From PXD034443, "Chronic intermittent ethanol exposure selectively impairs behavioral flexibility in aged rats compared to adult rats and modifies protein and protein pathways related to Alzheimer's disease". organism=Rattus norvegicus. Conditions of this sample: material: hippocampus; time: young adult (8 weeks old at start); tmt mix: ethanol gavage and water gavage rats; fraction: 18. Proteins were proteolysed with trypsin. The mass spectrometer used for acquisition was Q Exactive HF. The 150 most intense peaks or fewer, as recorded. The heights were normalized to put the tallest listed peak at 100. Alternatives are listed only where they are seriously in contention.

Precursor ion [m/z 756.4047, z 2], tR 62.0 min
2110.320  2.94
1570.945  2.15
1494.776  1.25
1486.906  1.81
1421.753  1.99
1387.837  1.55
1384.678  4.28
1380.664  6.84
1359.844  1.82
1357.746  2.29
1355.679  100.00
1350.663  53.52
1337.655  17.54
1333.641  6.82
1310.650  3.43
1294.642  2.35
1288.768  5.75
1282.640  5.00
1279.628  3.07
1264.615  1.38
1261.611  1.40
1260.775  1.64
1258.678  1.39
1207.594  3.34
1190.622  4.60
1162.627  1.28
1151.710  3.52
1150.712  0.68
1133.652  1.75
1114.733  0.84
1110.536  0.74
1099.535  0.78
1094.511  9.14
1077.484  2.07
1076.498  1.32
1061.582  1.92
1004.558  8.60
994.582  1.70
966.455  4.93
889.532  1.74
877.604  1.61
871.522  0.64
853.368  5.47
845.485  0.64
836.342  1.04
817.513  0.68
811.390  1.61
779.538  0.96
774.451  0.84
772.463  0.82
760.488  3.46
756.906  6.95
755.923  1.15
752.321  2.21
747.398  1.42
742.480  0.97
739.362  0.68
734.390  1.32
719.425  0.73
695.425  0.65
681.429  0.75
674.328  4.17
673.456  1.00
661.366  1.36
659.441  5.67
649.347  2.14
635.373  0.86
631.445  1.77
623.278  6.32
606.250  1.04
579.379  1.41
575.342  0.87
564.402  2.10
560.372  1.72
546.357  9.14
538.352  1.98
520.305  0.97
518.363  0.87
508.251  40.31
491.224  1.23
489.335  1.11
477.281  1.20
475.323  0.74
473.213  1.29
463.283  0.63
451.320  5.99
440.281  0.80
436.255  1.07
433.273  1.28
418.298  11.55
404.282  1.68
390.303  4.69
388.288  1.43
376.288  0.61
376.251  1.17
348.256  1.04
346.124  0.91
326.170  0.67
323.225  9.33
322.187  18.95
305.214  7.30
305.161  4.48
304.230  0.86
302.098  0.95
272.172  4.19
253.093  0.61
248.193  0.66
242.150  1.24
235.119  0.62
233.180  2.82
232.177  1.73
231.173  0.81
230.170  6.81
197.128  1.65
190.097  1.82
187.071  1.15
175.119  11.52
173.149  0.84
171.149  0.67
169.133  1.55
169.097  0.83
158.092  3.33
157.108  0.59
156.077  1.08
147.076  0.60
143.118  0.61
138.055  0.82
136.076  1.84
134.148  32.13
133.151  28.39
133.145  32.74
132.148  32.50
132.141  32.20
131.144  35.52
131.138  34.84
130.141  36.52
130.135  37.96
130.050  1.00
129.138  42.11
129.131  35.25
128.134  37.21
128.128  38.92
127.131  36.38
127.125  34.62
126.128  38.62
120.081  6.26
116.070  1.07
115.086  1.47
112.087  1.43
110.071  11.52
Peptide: (+304.21)-LQITEN(+0.98)GEFR
P(correct): 99%
Mods: a TMTpro tag on the N-terminus and deamidation on N6 | Chemical formula: C60[13C]7H107N15[15N]2O22 | Mass error: -0.2 ppm | Share of listed intensity explained: 68% | Bond coverage: 9 of 9 | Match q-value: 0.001 | Neutral mass: 1510.795 Da | Order taken from the database: none
Fragment assignments: imm R-NH3 112.087 | imm F 120.081 | tag reporter 126.128 | tag reporter 127.125 | tag reporter 127.131 | tag reporter 128.128 | tag reporter 128.134 | tag reporter 129.131 | tag reporter 129.138 | tag reporter 130.135 | tag reporter 130.141 | tag reporter 131.138 | tag reporter 131.144 | tag reporter 132.141 | tag reporter 132.148 | tag reporter 133.145 | tag reporter 133.151 | tag reporter 134.148 | y1-H2O 157.108 | y1-NH3 158.092 | y1 175.119 | internal EN(+0.98)G 302.098 | y2-NH3 305.161 | cleaved tag 305.214 | y2 322.187 | internal TEN(+0.98) 346.124 | a1 390.303 | b1 418.298 | y4-NH3 491.224 | y4 508.251 | a2 518.363 | b2 546.357 | y5-NH3 606.250 | y5 623.278 | a3 631.445 | b3 659.441 | b4-H2O 742.480 | p-H2O++ 747.398 | y6 752.321 | b4 760.488 | y7-NH3 836.342 | y7 853.368 | b5-H2O 871.522 | b5 889.532 | y8 966.455 | b6 1004.558 | b7 1061.582 | y9-H2O 1076.498 | y9-NH3 1077.484 | y9 1094.511 | a8 1162.627 | b8 1190.622